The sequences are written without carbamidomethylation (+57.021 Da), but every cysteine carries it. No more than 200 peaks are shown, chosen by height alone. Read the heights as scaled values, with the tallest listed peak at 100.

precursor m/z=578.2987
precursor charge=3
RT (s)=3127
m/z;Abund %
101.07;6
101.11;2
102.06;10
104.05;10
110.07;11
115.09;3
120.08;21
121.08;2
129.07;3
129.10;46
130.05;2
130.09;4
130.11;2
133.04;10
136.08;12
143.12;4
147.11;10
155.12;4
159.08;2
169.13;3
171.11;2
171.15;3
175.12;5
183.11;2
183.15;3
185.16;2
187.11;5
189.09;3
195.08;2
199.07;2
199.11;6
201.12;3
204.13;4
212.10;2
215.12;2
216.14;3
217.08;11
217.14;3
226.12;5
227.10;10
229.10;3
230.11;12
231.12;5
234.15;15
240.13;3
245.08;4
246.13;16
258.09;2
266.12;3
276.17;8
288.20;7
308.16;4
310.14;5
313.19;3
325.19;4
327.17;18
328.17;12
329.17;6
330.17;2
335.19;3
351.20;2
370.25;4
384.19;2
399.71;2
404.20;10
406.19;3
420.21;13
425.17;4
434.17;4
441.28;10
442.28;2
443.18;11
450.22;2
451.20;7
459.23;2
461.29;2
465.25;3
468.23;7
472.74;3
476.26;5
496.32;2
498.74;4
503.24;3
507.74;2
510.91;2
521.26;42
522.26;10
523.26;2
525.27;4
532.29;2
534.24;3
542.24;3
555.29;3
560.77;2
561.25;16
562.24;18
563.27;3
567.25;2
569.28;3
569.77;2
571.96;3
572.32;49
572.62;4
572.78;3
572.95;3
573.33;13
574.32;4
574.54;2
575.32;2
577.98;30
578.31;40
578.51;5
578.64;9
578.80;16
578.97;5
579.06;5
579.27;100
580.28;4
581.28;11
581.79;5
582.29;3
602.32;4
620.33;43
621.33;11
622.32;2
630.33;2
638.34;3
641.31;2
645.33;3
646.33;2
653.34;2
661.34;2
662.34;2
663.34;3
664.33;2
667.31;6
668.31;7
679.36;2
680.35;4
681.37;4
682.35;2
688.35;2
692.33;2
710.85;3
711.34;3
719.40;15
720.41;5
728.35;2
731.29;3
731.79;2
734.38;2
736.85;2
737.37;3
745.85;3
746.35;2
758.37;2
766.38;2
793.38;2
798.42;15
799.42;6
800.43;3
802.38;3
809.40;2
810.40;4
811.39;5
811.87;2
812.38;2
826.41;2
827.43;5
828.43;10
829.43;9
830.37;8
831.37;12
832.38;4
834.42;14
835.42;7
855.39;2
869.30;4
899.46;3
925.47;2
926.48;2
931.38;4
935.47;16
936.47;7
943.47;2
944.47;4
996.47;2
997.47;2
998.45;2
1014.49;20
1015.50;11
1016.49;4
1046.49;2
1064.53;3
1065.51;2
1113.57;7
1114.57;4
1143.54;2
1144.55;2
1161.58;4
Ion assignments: b5 at 572.32 | y1-H2O at 129.10 | y6 at 620.33 | y5 at 521.26 | b2-H2O++ at 120.08 | b9 at 1014.49 | y9 at 935.47 | y2 at 234.15 | y7 at 719.40 | b7 at 798.42 | y8 at 834.42 | y4 at 420.21 | y11++ at 581.28 | int PETD at 443.18 | int TD at 217.08 | y6 13C at 621.33 | b9 13C at 1015.50 | int PE at 227.10 | Imm-M at 104.05 | Imm-E at 102.06 | b4 at 441.28 | y1 at 147.11 | y5 13C at 522.26 | y9++ at 468.23 | y9 13C at 936.47 | y8 13C at 835.42 | b10 at 1113.57 | b7 13C at 799.42 | Imm-Q at 101.07 | int PE-CO at 199.11 | y7 13C at 720.41 | y11++ 13C at 581.79 | y1-NH3 at 130.09 | b10 13C at 1114.57 | p-NH3+++ at 572.62 | y11 at 1161.58 | b9 13C2 at 1016.49 | b3 at 370.25 | y6-H2O at 602.32 | b9-H2O++ at 498.74 | y2-H2O at 216.14 | int QLA at 313.19 | y11++ 13C2 at 582.29 | int VT at 201.12 | b2-NH3 at 240.13 | y10 at 1064.53 | y11-NH3++ at 572.78 | b5-NH3 at 555.29 | int MP at 229.10 | b8 at 899.46 | p-NH3+++ 13C at 572.95 | int TD-CO at 189.09 | int PETDV at 542.24 | y5-H2O at 503.24 | b6++ at 335.19 | y1-H2O 13C at 130.11 | int TD-H2O at 199.07 | y9-H2O++ at 459.23 | b9-H2O at 996.47 | y10-H2O at 1046.49 | b9++ at 507.74 | int PETDVV at 641.31 | y7-H2O++ at 351.20 | int TG at 159.08 | y11-H2O at 1143.54 | int VT-H2O at 183.11 | b9-H2O 13C at 997.47 | b7++ at 399.71 | a1 at 101.11
Best hit: KQLAMPETDVVTGESK
Confidence: firm
Monoisotopic mass: 1731.8713 Da
Bonds covered: 12 of 15
Measured neutral mass: 1731.874 Da

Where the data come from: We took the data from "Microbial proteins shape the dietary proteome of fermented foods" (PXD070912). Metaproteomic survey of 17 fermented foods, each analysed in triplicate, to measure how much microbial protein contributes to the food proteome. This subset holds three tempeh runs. Experimental condition: material: tempeh; extract: SDS lysate, S-Trap tryptic peptides. enzyme=trypsin. Fragmentation was carried out by HCD, with Orbitrap Exploris 480 as the instrument.